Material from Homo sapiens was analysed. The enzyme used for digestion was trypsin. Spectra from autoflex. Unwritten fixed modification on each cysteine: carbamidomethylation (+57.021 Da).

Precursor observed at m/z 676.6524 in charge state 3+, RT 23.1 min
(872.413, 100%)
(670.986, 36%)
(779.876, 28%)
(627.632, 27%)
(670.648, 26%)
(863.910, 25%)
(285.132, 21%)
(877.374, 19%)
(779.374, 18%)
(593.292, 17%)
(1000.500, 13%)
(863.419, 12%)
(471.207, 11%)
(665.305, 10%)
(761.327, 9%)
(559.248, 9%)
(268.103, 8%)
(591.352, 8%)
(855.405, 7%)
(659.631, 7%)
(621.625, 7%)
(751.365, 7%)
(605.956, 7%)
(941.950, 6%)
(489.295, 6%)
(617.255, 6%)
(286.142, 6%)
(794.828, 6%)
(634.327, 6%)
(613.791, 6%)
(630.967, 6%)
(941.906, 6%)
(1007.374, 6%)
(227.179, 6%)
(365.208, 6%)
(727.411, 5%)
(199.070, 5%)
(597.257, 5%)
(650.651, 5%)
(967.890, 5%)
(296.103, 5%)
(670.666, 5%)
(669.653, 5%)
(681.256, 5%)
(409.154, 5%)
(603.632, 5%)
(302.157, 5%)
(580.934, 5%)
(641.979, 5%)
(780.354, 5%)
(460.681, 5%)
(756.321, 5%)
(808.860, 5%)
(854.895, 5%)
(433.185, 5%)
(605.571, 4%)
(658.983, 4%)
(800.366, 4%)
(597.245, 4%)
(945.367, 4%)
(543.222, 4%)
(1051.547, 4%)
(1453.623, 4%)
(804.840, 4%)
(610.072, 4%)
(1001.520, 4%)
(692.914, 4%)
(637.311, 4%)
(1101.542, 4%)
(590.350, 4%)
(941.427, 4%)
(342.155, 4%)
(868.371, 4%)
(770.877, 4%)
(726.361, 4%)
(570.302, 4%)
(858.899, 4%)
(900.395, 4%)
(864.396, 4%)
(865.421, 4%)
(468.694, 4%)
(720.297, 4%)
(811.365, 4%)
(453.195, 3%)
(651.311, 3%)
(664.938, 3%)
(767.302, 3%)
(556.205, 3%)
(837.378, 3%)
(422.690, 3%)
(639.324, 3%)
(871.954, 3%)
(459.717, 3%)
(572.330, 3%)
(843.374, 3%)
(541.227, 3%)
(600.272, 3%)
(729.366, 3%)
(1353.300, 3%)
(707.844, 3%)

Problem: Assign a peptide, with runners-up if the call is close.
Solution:
- FHWGSLDGQGSEHTVDKK	0.99

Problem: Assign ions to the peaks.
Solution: 872.41 y16^2; 670.99 p-NH3^3; 779.88 y15^2 iso1; 627.63 y17^3; 670.65 p-H2O^3; 863.91 y16-NH3^2; 285.13 b2; 877.37 b16^2; 779.37 y15^2; 593.29 y11^2; 1000.50 y9; 863.42 y16-H2O^2; 471.21 b3; 761.33 b14-H2O^2; 489.30 y4; 727.41 y6; 597.26 b5-H2O; 590.35 y5; 941.43 b17^2; 868.37 b16-H2O^2; 900.40 b8; 453.20 b3-H2O; 572.33 y5-H2O; 843.37 b7